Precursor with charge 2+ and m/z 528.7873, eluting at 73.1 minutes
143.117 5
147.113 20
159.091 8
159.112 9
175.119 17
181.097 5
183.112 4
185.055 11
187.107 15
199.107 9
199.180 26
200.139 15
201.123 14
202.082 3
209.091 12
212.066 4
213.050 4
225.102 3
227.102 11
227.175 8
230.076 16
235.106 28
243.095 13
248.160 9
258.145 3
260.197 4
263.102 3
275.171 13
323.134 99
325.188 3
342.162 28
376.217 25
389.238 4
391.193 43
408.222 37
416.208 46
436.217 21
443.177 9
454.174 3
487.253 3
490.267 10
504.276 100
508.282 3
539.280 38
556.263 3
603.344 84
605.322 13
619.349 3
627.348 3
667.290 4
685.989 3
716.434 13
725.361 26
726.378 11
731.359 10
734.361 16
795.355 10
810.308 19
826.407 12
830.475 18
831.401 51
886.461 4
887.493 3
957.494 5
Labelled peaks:
y4 504.276
b3-H2O 323.134
y5 603.344
y3 391.193
b4-H2O 436.217
y7 830.475
y1 175.119
y6 716.434
b2-H2O 209.091
b2 227.102
a2 199.107
y4-NH3 487.253
internal PNL 325.188
Peptide candidates:
1. EPNLVISER (very strong)
PTMs: none; Theoretical neutral mass: 1055.5611 Da; Mass error: -1.0 ppm; Cleavages seen: 6 of 8; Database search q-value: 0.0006; From protein: Transcription factor zinc-finger domain-containing protein (B9G79_01290, A0A1Z3N4G0); Neutral mass: 1055.560 Da; Order taken from the database: E1-P2, S7-E8

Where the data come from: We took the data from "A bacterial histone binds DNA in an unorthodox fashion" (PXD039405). Sample details: organism: Bdellovibrio bacteriovorus; material: cells; extract: whole cell extract; method: Q Exactive, HCD, 120 min gradient. Cleaved with trypsin. Fragmentation = HCD.